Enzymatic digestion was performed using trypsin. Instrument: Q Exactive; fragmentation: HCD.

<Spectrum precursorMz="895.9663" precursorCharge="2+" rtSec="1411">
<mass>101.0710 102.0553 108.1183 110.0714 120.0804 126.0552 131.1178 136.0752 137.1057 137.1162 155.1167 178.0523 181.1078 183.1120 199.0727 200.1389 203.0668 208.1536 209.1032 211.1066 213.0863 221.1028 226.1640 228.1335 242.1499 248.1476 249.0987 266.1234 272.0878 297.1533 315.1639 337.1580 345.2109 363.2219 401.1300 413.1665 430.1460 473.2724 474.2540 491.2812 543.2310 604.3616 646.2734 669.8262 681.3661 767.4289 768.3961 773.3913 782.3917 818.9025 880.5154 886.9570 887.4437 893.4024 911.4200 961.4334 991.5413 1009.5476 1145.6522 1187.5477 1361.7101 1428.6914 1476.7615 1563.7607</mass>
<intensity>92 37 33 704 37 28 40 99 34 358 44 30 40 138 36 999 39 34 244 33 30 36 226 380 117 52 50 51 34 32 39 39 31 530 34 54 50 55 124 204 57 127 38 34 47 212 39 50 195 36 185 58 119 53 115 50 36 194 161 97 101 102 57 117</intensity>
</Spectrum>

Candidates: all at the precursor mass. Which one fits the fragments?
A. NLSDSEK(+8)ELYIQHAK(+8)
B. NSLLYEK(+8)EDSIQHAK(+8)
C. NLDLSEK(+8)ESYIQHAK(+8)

The answer is NLSDSEK(+8)ELYIQHAK(+8), option A.

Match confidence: 0.99
Annotation: 226.1640 (y2 +AK(+8)), 363.2219 (y3 +H), 491.2812 (y4 +Q), 604.3616 (y5 +I), 767.4289 (y6 +Y), 880.5154 (y7 +L), 1009.5476 (y8 +E), 1145.6522 (y9 +K(+8)), 681.3661 (y11^2 +SE), 1476.7615 (y12 +D), 228.1335 (b2 +NL), 315.1639 (b3 +S), 646.2734 (b6 +DSE), 782.3917 (b7 +K(+8)), 911.4200 (b8 +E), 1187.5477 (b10 +LY), 1428.6914 (b12 +IQ), 818.9025 (b14^2 +HA), 137.1162 (y1-H2O), 208.1536 (y2-H2O), 345.2109 (y3-H2O), 473.2724 (y4-H2O), 474.2540 (y4-NH3), 991.5413 (y8-H2O), 773.3913 (y13-H2O^2), 211.1066 (b2-NH3), 297.1533 (b3-H2O), 413.1665 (b4-NH3), 893.4024 (b8-H2O), 200.1389 (a2), 886.9570 (precursor-H2O^2), 887.4437 (precursor-NH3^2), 181.1078 (internal HA-CO), 203.0668 (internal SD), 209.1032 (internal HA), 242.1499 (internal IQ), 266.1234 (internal QH), 337.1580 (internal QHA), 101.0710 (Q immonium), 102.0553 (E immonium), 110.0714 (H immonium), 136.0752 (Y immonium)